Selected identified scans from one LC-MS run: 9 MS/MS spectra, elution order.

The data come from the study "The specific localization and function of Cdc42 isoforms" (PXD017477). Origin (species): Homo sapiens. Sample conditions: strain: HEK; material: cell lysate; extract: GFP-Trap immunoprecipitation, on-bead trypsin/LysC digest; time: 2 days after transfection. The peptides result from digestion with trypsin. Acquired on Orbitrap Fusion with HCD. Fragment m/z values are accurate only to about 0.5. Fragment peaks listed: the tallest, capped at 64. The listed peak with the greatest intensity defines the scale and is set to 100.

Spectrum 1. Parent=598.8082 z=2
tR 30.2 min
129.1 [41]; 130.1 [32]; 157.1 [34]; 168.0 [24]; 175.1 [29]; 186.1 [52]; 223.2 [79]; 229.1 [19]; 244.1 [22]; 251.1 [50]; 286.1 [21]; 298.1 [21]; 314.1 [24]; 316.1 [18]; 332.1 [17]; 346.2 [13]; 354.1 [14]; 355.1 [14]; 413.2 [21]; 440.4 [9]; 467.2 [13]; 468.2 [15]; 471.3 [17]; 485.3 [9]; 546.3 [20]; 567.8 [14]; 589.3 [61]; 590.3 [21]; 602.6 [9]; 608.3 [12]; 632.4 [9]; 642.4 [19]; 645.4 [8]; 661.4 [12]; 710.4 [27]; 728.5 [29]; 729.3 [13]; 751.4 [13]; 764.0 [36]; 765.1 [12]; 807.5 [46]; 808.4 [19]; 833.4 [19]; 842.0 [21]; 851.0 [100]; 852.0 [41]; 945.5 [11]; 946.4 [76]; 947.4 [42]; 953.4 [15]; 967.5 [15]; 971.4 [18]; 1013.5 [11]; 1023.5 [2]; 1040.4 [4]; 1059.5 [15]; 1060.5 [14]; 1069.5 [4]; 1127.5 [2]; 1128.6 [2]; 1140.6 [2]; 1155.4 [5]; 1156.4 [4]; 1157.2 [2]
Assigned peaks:
mz,ion
223.2,a2
946.4,y8
589.3,y5
251.1,b2
947.4,y8 isotope
157.1,y1-H2O
175.1,y1
833.4,y7
1059.5,y9
346.2,b3-H2O
608.3,b5
Best hit: HIIEDPCTLR [90%]

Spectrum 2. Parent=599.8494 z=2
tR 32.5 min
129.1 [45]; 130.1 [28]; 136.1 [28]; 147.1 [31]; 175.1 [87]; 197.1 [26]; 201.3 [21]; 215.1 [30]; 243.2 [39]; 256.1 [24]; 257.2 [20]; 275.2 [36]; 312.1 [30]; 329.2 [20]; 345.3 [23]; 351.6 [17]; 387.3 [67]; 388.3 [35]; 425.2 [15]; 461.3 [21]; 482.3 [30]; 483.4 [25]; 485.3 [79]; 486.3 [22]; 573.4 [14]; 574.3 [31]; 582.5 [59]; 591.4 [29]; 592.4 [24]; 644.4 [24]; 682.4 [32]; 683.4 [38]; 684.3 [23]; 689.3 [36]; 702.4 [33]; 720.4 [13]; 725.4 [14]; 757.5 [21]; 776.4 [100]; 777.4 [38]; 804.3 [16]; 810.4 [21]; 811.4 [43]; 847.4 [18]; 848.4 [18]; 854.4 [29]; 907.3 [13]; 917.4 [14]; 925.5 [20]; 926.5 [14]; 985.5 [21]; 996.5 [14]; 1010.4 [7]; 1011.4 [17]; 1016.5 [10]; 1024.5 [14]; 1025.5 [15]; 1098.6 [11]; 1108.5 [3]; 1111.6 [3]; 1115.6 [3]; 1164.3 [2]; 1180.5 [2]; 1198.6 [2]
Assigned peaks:
mz,ion
175.1,y1
312.1,b3-NH3
854.4,b8
197.1,b2-NH3
644.4,y6
256.1,y2-H2O
345.3,y3
985.5,y9
757.5,y7
925.5,b9
329.2,b3
425.2,b4-NH3
573.4,y5
725.4,b7
926.5,b9 isotope
1024.5,b10
Best hit: GRDLLAVEAVR [99%]
Molecular formula: C51H91N17O16; Order not fixed by the main ion series: G1-R2

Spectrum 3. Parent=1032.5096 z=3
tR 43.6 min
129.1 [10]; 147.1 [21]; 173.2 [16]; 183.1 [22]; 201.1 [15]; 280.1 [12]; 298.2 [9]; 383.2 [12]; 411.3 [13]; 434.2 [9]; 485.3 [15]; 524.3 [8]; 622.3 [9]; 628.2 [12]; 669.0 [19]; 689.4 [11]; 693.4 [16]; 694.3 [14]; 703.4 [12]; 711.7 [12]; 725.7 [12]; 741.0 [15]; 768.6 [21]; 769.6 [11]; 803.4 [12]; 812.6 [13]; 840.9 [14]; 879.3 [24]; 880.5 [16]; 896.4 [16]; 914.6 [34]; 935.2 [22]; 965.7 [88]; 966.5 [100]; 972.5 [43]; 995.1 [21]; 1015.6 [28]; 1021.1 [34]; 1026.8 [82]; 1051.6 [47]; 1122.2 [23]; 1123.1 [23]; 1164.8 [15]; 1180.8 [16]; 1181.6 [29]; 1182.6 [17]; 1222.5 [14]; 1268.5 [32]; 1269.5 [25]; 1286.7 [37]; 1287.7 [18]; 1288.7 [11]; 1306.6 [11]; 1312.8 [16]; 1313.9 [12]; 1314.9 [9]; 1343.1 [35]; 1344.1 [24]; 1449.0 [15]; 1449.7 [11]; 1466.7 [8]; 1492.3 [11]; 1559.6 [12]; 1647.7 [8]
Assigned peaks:
mz,ion
965.7,y29³⁺
1026.8,parent-H2O³⁺
1286.7,y26²⁺
1343.1,y27²⁺
914.6,b17²⁺
1021.1,b20-H2O²⁺
1268.5,y14
1181.6,y13
1269.5,y14 isotope
879.3,y9
183.1,b2-H2O
995.1,y30³⁺
147.1,y1
1182.6,y13 isotope
1312.8,b12
693.4,y7
880.5,y9 isotope
173.2,a2
1164.8,y24²⁺
201.1,b2
840.9,b16²⁺
1222.5,y25²⁺
812.6,b15²⁺
411.3,b4
383.2,a4
1559.6,y17
280.1,b3-H2O
803.4,b15-H2O²⁺
1313.9,b12 isotope
725.7,b13²⁺
129.1,y1-H2O
434.2,y4
622.3,y6
298.2,b3
524.3,b5
Best hit: LSPIIEDSREATHSSGFSGSSASVASTSSIK [98%]
Molecular formula: C129H211N37O51; Order not fixed by the main ion series: S8-T12, G19-A22, S23-V24, S26-T27, S28-I30

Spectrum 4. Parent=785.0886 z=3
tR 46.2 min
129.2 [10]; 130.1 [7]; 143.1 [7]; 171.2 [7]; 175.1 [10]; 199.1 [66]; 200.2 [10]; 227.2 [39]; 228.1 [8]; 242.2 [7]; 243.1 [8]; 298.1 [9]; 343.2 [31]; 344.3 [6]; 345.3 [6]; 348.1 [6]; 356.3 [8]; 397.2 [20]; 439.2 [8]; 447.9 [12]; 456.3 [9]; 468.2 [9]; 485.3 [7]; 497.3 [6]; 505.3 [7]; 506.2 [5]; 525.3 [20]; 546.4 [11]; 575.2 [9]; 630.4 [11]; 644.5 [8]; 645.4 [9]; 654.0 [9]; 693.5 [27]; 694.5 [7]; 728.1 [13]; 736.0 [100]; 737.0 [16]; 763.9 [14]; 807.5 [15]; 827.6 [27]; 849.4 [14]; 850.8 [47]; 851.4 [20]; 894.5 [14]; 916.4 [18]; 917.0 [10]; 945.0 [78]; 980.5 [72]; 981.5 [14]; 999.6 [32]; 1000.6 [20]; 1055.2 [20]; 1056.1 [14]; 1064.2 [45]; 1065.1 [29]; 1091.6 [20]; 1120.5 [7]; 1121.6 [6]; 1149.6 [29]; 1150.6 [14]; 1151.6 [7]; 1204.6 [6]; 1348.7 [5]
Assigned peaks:
mz,ion
199.1,a2
1064.2,y20²⁺
227.2,b2
999.6,y19²⁺
343.2,y3
1149.6,y11
827.6,y16²⁺
851.4,b8-NH3
894.5,y8
1150.6,y11 isotope
447.9,y8²⁺
630.4,y12-H2O²⁺
129.2,y1-H2O
575.2,y11²⁺
456.3,y4
356.3,b3
1120.5,y21²⁺
1204.6,b11
1348.7,y13
Best hit: LLESQEPAHAQPASPQNVLPVK [90%]
Molecular formula: C104H169N29O33; Order not fixed by the main ion series: S4-E6, P7-H9, A10-Q11, P12-S14, P15-V18, P20-K22

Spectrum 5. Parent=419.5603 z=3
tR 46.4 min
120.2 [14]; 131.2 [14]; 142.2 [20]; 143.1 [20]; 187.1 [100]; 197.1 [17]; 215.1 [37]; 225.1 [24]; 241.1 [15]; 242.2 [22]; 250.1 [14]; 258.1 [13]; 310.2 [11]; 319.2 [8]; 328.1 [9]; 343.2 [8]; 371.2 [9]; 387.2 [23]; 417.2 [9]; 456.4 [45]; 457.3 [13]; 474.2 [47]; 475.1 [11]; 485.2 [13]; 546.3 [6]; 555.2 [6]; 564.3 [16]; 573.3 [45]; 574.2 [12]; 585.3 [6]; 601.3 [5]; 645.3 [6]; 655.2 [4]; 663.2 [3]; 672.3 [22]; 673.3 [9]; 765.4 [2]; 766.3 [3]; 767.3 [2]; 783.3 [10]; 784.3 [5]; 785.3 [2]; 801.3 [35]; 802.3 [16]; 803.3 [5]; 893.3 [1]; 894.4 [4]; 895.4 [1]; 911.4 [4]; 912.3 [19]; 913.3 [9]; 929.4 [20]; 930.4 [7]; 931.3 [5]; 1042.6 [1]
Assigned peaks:
mz,ion
187.1,a2
474.2,y4
573.3,y5
456.4,b4 or y8-H2O²⁺
215.1,b2
801.3,y7
225.1,y6³⁺
387.2,y3
672.3,y6
929.4,y8
197.1,b2-H2O
802.3,y7 isotope
250.1,y2
574.2,y5 isotope
475.1,y4 isotope
310.2,b3-H2O
673.3,y6 isotope
930.4,y8 isotope
555.2,y5-H2O
585.3,b5
911.4,y8-H2O
655.2,y6-NH3
765.4,b7-H2O
1042.6,y9
Best hit: ITLQEVVSHCK [90%]

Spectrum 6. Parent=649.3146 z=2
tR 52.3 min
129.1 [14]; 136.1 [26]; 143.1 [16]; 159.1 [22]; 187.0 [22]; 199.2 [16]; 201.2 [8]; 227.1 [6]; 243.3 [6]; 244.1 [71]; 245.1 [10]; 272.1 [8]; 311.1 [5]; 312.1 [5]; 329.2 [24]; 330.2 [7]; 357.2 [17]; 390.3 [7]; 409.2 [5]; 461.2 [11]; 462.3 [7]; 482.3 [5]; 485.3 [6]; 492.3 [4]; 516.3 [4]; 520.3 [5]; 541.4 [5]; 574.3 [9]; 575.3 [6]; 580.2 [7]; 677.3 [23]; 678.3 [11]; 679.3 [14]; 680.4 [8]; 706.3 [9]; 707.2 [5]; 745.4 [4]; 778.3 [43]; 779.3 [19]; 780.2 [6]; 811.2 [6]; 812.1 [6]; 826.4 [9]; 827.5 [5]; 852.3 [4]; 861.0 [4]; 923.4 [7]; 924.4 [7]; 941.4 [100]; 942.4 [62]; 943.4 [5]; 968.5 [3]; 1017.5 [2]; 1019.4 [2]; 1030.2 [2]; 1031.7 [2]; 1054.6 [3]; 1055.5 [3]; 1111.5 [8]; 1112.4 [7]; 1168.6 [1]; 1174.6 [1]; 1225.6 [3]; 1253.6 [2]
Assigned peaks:
mz,ion
941.4,y8
244.1,b3
942.4,y8 isotope
778.3,y7
136.1,Imm-Y
329.2,a4
677.3,y6
187.0,b2
159.1,a2
779.3,y7 isotope
357.2,b4
461.2,y4
678.3,y6 isotope
574.3,y5
706.3,b7-H2O
272.1,y2-NH3
1111.5,y10
390.3,y3
923.4,y8-H2O
1112.4,y10 isotope
520.3,b5
492.3,a5
1054.6,y9
Best hit: DAGIYTCIATNR [90%]

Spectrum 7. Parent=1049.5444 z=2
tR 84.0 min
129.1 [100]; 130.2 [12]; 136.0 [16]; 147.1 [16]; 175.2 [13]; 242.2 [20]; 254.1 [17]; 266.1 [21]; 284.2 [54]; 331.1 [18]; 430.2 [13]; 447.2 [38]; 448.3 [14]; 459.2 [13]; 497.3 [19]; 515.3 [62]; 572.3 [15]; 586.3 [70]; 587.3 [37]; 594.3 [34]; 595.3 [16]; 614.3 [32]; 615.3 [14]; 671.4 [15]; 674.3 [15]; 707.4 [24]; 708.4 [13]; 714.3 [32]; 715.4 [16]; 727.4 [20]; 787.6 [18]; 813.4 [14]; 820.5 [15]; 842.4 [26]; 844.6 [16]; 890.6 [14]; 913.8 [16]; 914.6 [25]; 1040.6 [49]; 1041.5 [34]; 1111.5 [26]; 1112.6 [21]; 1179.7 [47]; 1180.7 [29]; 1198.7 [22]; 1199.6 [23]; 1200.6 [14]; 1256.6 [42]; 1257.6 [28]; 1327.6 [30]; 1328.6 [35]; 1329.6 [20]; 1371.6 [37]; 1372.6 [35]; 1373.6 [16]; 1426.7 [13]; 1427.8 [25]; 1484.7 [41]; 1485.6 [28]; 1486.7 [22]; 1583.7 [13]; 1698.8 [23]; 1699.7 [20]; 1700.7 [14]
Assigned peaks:
mz,ion
129.1,y1-H2O
586.3,a6
515.3,b5
284.2,y2
1256.6,y10
1484.7,y12
447.2,y3
1371.6,y11
1372.6,y11 isotope
594.3,y4
614.3,b6
1257.6,y10 isotope
1485.6,y12 isotope
842.4,b8
707.4,y5
1698.8,y14
266.1,y2-H2O
727.4,b7
1699.7,y14 isotope
497.3,b5-H2O
254.1,b3-H2O
595.3,y4 isotope
136.0,Imm-Y
147.1,y1
820.5,y6
615.3,b6 isotope
448.3,y3 isotope
430.2,y3-NH3
708.4,y5 isotope
1583.7,y13
Best hit: ASIKDVLDSEGYLLFYHK [99%]
Molecular formula: C98H148N22O29; Order not fixed by the main ion series: A1-K4, S9-Y12

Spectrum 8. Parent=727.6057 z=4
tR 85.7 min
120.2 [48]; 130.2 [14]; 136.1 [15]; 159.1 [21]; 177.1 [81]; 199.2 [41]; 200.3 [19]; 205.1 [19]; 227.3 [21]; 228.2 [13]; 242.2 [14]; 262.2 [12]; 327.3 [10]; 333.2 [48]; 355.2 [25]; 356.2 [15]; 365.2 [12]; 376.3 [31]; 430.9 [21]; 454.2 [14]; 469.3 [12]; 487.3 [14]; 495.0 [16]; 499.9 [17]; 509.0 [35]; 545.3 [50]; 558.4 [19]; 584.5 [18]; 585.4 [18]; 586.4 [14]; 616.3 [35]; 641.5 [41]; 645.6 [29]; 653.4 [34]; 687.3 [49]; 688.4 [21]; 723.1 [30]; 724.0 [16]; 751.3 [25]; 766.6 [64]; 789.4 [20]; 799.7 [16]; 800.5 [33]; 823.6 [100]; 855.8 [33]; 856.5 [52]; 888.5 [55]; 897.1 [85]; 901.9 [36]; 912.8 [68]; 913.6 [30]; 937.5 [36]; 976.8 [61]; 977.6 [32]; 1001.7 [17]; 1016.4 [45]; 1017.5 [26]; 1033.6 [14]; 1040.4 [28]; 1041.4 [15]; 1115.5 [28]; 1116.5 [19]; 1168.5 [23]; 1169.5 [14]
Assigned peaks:
mz,ion
823.6,y15²⁺
897.1,y16²⁺
177.1,a2
766.6,y14²⁺
888.5,b8
545.3,y5
687.3,y7
333.2,y3
120.2,Imm-F
1016.4,b9
641.5,y12²⁺
901.9,y24³⁺
937.5,y9
616.3,y6
509.0,b9²⁺
800.5,y8
1115.5,b10
1040.4,y10
1017.5,b9 isotope
1168.5,y11
227.3,b4²⁺
688.4,y7 isotope
789.4,b7
205.1,b2
558.4,b10²⁺
1116.5,b10 isotope
1001.7,y18-H2O²⁺
136.1,Imm-Y
1041.4,y10 isotope
1169.5,y11 isotope
469.3,y9²⁺
Best hit: GFFTQHAVQVFNSYIQCHLAAPDGTR [90%]

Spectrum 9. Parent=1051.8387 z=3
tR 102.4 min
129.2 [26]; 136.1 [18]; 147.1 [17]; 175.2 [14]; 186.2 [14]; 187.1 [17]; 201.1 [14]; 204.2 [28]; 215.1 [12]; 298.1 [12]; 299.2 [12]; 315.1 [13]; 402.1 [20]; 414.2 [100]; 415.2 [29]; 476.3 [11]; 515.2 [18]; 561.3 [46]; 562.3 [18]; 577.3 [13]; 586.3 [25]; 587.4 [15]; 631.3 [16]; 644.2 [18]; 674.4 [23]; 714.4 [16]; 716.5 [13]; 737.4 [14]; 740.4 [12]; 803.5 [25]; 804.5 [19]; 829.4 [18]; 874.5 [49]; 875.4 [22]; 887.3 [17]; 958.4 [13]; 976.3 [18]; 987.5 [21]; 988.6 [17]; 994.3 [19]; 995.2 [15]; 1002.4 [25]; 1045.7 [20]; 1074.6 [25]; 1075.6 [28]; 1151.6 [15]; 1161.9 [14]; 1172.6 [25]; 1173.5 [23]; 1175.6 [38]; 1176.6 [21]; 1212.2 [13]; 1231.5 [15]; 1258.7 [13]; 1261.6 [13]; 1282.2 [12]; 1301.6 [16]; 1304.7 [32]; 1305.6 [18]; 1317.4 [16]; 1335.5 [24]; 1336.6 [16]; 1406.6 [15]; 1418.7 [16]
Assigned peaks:
mz,ion
414.2,y4
874.5,y8
561.3,y5
1175.6,y11
1304.7,y12
204.2,y2
803.5,y7
1074.6,y10
1335.5,b12
674.4,y6
875.4,y8 isotope
987.5,y9
1176.6,y11 isotope
562.3,y5 isotope
829.4,b7
976.3,b8
1305.6,y12 isotope
147.1,y1
988.6,y9 isotope
187.1,y2-NH3
1336.6,b12 isotope
1231.5,b11-NH3 or b23-H2O²⁺
201.1,b2
958.4,b8-H2O
299.2,y3-H2O
298.1,b3-H2O
Best hit: EADQKEQFSQGSPSNCLETSLAEIFPLGK [90%]